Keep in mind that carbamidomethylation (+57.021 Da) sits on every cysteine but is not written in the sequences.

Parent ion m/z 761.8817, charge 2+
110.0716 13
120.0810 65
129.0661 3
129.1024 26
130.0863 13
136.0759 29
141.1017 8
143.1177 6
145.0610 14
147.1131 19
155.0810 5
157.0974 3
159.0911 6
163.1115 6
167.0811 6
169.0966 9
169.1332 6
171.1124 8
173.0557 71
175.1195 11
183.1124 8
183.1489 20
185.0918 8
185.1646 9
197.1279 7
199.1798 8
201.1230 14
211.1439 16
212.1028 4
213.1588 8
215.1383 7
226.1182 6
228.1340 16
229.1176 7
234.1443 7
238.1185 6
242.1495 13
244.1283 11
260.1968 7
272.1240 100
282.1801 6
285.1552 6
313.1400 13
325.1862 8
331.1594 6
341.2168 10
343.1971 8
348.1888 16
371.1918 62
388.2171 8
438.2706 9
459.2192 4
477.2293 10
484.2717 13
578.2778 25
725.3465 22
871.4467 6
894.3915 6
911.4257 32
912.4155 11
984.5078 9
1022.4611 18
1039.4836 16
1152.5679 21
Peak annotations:
ion	m/z
y1	147.1131
y2	234.1443
y3	348.1888
y4	477.2293
y5	578.2778
y6	725.3465
y7	911.4257
y8	1039.4836
y9	1152.5679
b1	173.0557
b2	272.1240
b3	371.1918
b4	484.2717
y1-H2O	129.1024
y1-NH3	130.0863
y3-NH3	331.1594
y4-H2O	459.2192
y7-NH3	894.3915
y8-NH3	1022.4611
a1	145.0610
a2	244.1283
a3	343.1971
int VL-CO	185.1646
int VL	213.1588
int LQ	242.1495
int VLQ	341.2168
imm F	120.0810
imm W	159.0911
Peptide call: [Carbamyl]-EVVLQWFTENSK
Match confidence: very high
Other contenders: none in contention
Precursor mass error: +1.6 ppm | Bond coverage: 11 of 11 | Stretches of unproven order: none

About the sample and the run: The origin of the sample is Homo sapiens. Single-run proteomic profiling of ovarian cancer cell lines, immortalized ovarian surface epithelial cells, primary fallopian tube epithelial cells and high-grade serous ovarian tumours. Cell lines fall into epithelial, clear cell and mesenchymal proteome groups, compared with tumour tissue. Experimental condition: material: cell line; strain: OVKATE. Digestion was done with trypsin. Fragmentation type: HCD.